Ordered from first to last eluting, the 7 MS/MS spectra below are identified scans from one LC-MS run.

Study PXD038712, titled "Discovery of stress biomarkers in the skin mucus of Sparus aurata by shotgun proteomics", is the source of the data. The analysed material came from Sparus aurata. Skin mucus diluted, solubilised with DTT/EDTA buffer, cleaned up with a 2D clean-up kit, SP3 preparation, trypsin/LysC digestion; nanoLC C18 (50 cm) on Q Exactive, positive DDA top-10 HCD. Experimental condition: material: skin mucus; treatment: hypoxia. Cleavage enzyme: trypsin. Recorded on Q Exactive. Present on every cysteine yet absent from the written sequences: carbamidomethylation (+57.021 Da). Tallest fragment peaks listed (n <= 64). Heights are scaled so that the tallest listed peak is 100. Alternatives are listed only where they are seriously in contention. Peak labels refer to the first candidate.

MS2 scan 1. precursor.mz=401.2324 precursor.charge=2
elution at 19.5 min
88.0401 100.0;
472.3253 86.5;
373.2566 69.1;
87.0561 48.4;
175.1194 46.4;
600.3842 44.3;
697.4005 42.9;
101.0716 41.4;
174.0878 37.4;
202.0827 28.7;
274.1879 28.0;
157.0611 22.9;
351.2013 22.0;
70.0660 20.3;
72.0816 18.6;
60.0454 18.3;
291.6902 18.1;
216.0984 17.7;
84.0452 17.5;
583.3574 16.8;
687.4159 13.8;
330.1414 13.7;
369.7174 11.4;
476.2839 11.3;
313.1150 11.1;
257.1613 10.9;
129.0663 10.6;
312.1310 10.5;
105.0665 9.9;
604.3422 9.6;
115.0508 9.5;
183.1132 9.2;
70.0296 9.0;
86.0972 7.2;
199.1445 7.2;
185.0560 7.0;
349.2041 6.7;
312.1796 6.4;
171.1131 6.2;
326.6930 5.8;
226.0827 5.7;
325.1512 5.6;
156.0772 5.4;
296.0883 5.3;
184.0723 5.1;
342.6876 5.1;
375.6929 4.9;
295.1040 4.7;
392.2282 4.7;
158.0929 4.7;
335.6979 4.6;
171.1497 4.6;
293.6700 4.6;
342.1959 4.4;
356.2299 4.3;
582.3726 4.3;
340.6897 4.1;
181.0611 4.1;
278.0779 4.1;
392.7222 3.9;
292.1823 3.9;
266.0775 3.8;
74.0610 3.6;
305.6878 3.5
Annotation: y1 +R (175.1194) | y2 +V (274.1879) | y3 +V (373.2566) | y4 +V (472.3253) | y5 +Q (600.3842) | y6 +S (687.4159) | b2 +NS (202.0827) | b3 +Q (330.1414) | y1-NH3 (158.0929) | y2-NH3 (257.1613) | y3-NH3 (356.2299) | y5-NH3 (583.3574) | y5-NH3++ (292.1823) | y6-NH3++ (335.6979) | b2-H2O (184.0723) | b2-NH3 (185.0560) | b3-H2O (312.1310) | b3-NH3 (313.1150) | a1 (87.0561) | a2 (174.0878) | precursor-H2O++ (392.2282) | precursor-NH3++ (392.7222) | int VV-CO (171.1497) | int VV (199.1445) | int SQ (216.0984) | imm. S (60.0454) | imm. V (72.0816) | imm. Q-NH3 (84.0452) | imm. Q (101.0716)
First choice: NSQVVVR
Confidence in the match: confident
Error: -0.3 ppm; Protein: Complement C1q-like protein 4 (LOC115589657, A0A671W0R3); Species: Sparus aurata; Observed mass: 800.450 Da; Order not fixed by the main ion series: none

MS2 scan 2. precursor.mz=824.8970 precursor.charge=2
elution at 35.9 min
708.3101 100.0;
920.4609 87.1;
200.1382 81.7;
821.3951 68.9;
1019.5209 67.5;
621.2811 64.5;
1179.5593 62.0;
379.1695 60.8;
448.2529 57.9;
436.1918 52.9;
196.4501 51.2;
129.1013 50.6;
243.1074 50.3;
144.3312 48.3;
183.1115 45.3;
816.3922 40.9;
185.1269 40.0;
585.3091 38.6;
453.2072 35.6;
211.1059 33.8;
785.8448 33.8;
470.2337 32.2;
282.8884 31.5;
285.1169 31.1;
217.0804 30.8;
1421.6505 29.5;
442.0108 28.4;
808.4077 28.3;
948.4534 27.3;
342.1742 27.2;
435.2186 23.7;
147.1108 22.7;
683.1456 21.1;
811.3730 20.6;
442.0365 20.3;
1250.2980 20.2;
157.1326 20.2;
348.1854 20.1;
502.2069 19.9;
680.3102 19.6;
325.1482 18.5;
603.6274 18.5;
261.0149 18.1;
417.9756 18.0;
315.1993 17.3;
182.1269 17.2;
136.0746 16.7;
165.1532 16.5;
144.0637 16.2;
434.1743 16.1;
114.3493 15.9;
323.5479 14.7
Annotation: y1 +K (147.1108) | y4 +GSG (348.1854) | y5 +S (435.2186) | y7 +GE (621.2811) | y8 +S (708.3101) | y9 +I (821.3951) | y10 +V (920.4609) | y11 +V (1019.5209) | y12 +C (1179.5593) | y14 +NQ (1421.6505) | b3 +QVN (342.1742) | b4 +Q (470.2337) | y1-H2O (129.1013) | b2-NH3 (211.1059) | b3-NH3 (325.1482) | b4-NH3 (453.2072) | b7-NH3 (811.3730) | a2 (200.1382) | precursor-NH3++ (816.3922) | int ES (217.0804) | int NQ (243.1074) | int VNQC (502.2069)
First choice: QVNQCVVISGESGSGK
Confidence in the match: fairly confident
Error: -5.6 ppm; Protein: Uncharacterized protein (myo9b, A0A671YW49); Species: Sparus aurata; Observed mass: 1647.779 Da; Order not fixed by the main ion series: Q1-V2, G10-E11, G13-G15

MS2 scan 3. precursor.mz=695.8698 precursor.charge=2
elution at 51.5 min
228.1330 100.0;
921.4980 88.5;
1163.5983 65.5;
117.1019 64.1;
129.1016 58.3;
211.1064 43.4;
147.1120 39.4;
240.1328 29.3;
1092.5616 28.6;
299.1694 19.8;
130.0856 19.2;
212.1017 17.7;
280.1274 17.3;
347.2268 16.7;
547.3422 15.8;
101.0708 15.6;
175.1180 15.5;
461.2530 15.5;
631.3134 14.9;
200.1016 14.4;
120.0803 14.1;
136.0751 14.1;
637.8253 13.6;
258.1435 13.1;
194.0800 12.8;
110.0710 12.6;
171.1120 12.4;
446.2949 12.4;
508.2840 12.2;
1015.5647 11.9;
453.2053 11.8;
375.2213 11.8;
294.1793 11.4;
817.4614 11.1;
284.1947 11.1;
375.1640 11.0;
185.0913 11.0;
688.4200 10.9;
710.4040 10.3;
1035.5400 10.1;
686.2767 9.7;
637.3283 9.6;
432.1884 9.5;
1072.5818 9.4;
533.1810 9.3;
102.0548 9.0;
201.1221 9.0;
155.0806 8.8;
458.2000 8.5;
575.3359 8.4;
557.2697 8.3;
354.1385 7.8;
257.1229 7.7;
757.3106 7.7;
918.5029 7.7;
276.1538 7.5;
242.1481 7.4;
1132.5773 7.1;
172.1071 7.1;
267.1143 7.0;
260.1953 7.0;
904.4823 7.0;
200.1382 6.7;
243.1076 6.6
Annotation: y1 +K (147.1120) | y2 +L (260.1953) | y3 +S (347.2268) | y4 +V (446.2949) | y5 +T (547.3422) | y6 +Y (710.4040) | y8 +PN (921.4980) | y8++ (461.2530) | y9 +N (1035.5400) | y10 +G (1092.5616) | y11 +A (1163.5983) | b2 +VQ (228.1330) | b3 +A (299.1694) | y1-H2O (129.1016) | y1-NH3 (130.0856) | y12-H2O++ (637.3283) | b2-NH3 (211.1064) | b5-NH3 (453.2053) | a2 (200.1382) | int QA-CO (172.1071) | int QA (200.1016) | int TV (201.1221) | int NP (212.1017) | int AGN (243.1076) | int QAG (257.1229) | int PNY (375.1640) | imm. Q (101.0708) | imm. Y (136.0751) | y12-H2O++ isotope (637.8253)
First choice: VQAGNPNYTVSLK
Confidence in the match: confident
Error: -0.1 ppm; Protein: AP complex subunit beta (AP1B1, A0A671V489); Species: Sparus aurata; Observed mass: 1389.725 Da; Order not fixed by the main ion series: V1-Q2, P6-N7

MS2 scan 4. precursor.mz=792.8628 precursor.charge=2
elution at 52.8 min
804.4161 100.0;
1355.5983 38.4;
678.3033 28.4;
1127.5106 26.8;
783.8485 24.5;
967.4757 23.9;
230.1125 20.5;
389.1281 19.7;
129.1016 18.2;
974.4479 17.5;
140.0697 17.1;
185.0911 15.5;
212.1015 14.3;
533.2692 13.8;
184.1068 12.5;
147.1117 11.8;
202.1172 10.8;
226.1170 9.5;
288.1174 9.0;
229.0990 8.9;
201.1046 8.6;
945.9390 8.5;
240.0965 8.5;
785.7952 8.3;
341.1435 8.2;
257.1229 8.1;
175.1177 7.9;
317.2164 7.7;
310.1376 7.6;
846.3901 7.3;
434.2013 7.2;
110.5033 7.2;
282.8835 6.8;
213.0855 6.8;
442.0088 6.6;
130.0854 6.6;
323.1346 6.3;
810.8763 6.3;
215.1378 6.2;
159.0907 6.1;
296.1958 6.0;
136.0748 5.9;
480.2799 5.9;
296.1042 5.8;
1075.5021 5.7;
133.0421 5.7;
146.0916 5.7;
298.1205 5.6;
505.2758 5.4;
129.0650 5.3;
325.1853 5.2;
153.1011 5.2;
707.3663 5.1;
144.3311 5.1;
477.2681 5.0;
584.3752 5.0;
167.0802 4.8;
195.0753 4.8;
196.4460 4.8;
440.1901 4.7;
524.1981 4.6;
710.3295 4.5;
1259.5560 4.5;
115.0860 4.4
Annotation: y1 +R (175.1177) | y7 (707.3663) | y8 +P (804.4161) | y9 +Y (967.4757) | y10 +C (1127.5106) | y12 +PM (1355.5983) | y12++ (678.3033) | b2 +QT (230.1125) | b2-H2O (212.1015) | b2-NH3 (213.0855) | b3-NH3 (310.1376) | b4-H2O (440.1901) | a2 (202.1172) | precursor-H2O++ (783.8485) | int PS-H2O (167.0802) | int PS (185.0911) | int PM-CO (201.1046) | int PM (229.0990) | int PMC (389.1281) | imm. C(cam) (133.0421) | imm. Y (136.0748)
First choice: QTPMCYPSSVTSAR
Confidence in the match: fairly confident
Error: +2.4 ppm; Protein: CCR4-NOT transcription complex subunit 10 (CNOT10, A0A671U2J8); Species: Sparus aurata; Observed mass: 1583.711 Da; Order not fixed by the main ion series: Q1-T2, P3-M4, S8-A13

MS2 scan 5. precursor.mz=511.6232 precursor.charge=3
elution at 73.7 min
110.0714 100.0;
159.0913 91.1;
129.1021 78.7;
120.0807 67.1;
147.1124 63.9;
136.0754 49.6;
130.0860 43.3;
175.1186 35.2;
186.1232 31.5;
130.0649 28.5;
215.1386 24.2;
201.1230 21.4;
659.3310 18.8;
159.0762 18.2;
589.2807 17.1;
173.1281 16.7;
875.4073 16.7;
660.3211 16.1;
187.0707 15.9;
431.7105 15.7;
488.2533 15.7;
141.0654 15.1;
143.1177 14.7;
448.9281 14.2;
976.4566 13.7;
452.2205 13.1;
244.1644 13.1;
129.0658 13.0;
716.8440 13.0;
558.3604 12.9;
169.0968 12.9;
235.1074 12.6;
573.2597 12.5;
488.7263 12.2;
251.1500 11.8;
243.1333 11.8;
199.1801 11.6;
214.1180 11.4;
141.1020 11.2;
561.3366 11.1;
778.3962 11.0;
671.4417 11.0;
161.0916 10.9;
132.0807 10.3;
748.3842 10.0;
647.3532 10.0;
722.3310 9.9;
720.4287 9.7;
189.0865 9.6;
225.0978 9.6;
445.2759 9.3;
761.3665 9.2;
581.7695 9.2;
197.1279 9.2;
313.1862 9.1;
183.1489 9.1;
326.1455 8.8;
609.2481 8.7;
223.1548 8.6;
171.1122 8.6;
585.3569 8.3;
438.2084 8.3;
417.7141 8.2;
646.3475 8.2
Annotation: y1 +K (147.1124) | y5 (445.2759) | y6 +L (558.3604) | y7 +L (671.4417) | y13+++ (448.9281) | b2 +TS (189.0865) | b3 +H (326.1455) | b8++ (431.7105) | b9++ +L (488.2533) | y1-H2O (129.1021) | y1-NH3 (130.0860) | a2 (161.0916) | int LAGA (313.1862) | imm. H (110.0714)
First choice: TSHLSQAHLLAGAVK
Confidence in the match: fairly confident
Error: +0.5 ppm; Protein: Proteasome activator subunit 3 interacting protein 1 (PSME3IP1, A0A671VHM9); Species: Sparus aurata; Observed mass: 1531.848 Da; Order not fixed by the main ion series: T1-S2, L4-H8, A11-V14

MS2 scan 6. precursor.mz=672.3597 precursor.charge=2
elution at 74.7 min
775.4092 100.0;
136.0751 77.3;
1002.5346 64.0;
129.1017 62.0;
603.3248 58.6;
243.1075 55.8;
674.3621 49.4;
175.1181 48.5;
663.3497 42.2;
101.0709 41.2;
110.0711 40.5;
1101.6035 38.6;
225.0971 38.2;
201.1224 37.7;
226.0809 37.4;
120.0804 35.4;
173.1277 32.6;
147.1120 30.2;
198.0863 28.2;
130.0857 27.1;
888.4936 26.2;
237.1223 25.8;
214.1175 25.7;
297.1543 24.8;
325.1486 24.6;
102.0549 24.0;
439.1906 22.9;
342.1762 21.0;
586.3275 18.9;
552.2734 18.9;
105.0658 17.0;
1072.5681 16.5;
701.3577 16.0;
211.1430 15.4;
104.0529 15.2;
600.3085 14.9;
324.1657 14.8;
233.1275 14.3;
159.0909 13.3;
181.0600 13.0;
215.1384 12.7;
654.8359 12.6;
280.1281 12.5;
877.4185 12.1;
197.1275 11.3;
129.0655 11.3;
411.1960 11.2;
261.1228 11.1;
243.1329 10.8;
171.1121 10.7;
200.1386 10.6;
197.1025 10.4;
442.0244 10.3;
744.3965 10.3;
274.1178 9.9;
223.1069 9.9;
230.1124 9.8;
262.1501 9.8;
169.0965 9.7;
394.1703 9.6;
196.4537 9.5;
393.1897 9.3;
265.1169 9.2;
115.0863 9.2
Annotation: y1 +R (175.1181) | y2 +S (262.1501) | y3 +M (393.1897) | y5 +PI (603.3248) | y6 +A (674.3621) | y7 +T (775.4092) | y8 +L (888.4936) | y9 +N (1002.5346) | y10 +V (1101.6035) | b2 +QN (243.1075) | b3 +V (342.1762) | b2-H2O (225.0971) | b2-NH3 (226.0809) | b3-H2O (324.1657) | b3-NH3 (325.1486) | b4-NH3 (439.1906) | b5-NH3 (552.2734) | a1 (101.0709) | precursor-H2O++ (663.3497) | int AP (169.0965) | int LT-H2O (197.1275) | int PI (211.1430) | int NV (214.1175) | int LT (215.1384) | imm. M (104.0529)
First choice: QNVNLTAPIMSR
Confidence in the match: confident
Error: +1.6 ppm; Protein: DNA replication licensing factor MCM6 (MCM6, A0A671TUN1); Species: Sparus aurata; Observed mass: 1342.705 Da; Order not fixed by the main ion series: Q1-N2, P8-I9

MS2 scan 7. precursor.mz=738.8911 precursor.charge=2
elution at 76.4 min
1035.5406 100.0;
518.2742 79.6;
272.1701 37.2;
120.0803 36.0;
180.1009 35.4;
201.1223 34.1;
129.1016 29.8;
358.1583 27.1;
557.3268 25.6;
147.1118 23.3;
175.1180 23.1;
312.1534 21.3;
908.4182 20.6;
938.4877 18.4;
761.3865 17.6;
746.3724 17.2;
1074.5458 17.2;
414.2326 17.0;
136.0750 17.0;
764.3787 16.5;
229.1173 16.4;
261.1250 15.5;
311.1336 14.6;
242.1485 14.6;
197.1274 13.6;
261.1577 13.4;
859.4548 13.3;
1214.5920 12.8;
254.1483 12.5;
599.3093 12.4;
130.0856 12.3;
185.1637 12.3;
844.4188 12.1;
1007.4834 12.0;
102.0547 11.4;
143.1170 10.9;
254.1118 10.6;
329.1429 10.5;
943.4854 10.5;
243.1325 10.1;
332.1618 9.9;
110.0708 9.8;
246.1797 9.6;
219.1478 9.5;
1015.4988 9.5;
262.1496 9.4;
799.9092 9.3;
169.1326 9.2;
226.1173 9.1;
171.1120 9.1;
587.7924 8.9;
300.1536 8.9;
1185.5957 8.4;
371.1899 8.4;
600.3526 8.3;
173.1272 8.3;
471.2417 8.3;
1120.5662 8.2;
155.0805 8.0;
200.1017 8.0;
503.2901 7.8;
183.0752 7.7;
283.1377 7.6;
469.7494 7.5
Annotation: y1 +R (175.1180) | y2 +P (272.1701) | y5 +TPE (599.3093) | y8 +PIE (938.4877) | y8++ (469.7494) | y9 +P (1035.5406) | y9++ (518.2742) | b4 (329.1429) | b2-H2O (183.0752) | b3-H2O (254.1118) | b4-H2O (311.1336) | a1 (102.0547) | int AAG (200.1017) | int AGL (242.1485)
First choice: EAAGLPPIETPEPR
Confidence in the match: fairly confident
Error: +3.8 ppm; Protein: WW domain binding protein 4 (wbp4, A0A671V4J7); Species: Sparus aurata; Observed mass: 1475.768 Da; Order not fixed by the main ion series: E1-G4, P7-E9, T10-E12